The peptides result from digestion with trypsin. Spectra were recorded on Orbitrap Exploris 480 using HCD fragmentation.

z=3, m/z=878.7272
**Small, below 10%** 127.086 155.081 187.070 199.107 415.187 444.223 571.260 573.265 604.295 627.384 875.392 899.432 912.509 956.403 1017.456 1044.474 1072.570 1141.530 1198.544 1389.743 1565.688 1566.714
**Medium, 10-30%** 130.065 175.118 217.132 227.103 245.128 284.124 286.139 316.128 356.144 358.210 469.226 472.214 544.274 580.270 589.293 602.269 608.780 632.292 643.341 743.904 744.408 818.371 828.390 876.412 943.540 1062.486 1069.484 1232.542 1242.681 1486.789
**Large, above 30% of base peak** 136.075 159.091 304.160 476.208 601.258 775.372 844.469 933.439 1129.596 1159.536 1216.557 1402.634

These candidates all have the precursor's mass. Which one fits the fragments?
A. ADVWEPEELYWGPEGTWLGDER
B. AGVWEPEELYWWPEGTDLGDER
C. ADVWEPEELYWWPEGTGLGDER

A. A count of matched b and y ions gives 22 for A, 5 for B and 17 for C.

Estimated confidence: very high
Ions assigned: y_1 +R 175.118; y_2 +E 304.160; y_4 +GD 476.208; y_5 +L 589.293; y_6 +W 775.372; y_7 +T 876.412; y_8 +G 933.439; y_9 +E 1062.486; y_10 +P 1159.536; y_10(2+) 580.270; y_11 +G 1216.557; y_11(2+) 608.780; y_12 +W 1402.634; y_13 +Y 1565.688; y_17(2+) 1017.456; b_2 +AD 187.070; b_3 +V 286.139; b_4 +W 472.214; b_5 +E 601.258; b_8 +PEE 956.403; b_9 +L 1069.484; b_10 +Y 1232.542; y_9-H2O 1044.474; y_10-H2O 1141.530; y_10-H2O(2+) 571.260; y_11-H2O 1198.544; a_4 444.223; a_5 573.265; internal GP-CO 127.086; internal GP 155.081; internal EP-CO 199.107; internal EP 227.103; internal GPE 284.124; internal WE 316.128; internal EPE 356.144; internal PEEL 469.226; internal PEELY 632.292; internal PEELYW 818.371; Imm-Y 136.075; Imm-W 159.091